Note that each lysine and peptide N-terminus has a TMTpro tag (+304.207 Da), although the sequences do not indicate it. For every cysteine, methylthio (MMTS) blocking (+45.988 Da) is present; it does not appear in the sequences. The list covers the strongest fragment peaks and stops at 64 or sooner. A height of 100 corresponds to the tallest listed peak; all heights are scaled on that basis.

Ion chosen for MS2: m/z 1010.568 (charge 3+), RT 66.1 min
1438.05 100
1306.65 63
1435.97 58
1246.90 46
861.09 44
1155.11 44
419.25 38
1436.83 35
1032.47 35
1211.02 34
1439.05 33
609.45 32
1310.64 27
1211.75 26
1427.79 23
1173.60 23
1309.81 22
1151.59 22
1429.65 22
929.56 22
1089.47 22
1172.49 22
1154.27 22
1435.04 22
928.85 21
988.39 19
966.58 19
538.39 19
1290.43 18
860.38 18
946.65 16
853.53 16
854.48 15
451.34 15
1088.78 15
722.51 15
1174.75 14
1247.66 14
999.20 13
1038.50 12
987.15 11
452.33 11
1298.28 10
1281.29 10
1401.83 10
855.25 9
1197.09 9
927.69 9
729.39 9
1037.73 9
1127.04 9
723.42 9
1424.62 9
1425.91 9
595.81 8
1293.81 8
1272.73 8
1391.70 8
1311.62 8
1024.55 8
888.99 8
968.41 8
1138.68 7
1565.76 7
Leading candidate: NPNVNLTDKDGN[Deamidated]TALMIASK, 95%
Formula: C112[13C]21H224N28[15N]6O42S | Theoretical neutral mass: 3028.6685 Da | Share of listed intensity explained: 48% | Bonds covered: 14 of 19 | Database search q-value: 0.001 | Protein match: Kinase D-interacting substrate of 220 kDa (KIDINS220, Q9ULH0) | Location: 226-245 | Species: Homo sapiens
Explained peaks:
1306.65 → y19²⁺
1246.90 → b18²⁺
1155.11 → b16²⁺
419.25 → b1
1032.47 → b14²⁺
1211.02 → b17²⁺
609.45 → y3
1310.64 → y10
1151.59 → y16²⁺
929.56 → y12²⁺
1089.47 → b15²⁺
1172.49 → b8
966.58 → y6
538.39 → y2
1290.43 → b19²⁺
860.38 → b10²⁺
946.65 → b12²⁺
853.53 → y5
451.34 → y1
722.51 → y4
987.15 → y13²⁺
1281.29 → b19-H2O²⁺
729.39 → b4
1037.73 → y7 or y14²⁺
723.42 → y4+i
1425.91 → y11
1311.62 → y10+i
888.99 → b11²⁺
1138.68 → y8

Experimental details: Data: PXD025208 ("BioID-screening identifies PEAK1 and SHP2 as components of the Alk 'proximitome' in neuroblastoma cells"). The sample was prepared from Homo sapiens. Recorded for this sample: strain: neuroblastoma cell line expressing inducible ALK-BirA*; material: cells; extract: streptavidin pull-down of biotinylated proteins. The digest was prepared with trypsin. The peptide ions were fragmented by CID; the mass spectrometer was Orbitrap Fusion Lumos. Fragment tolerance: 0.5 m/z.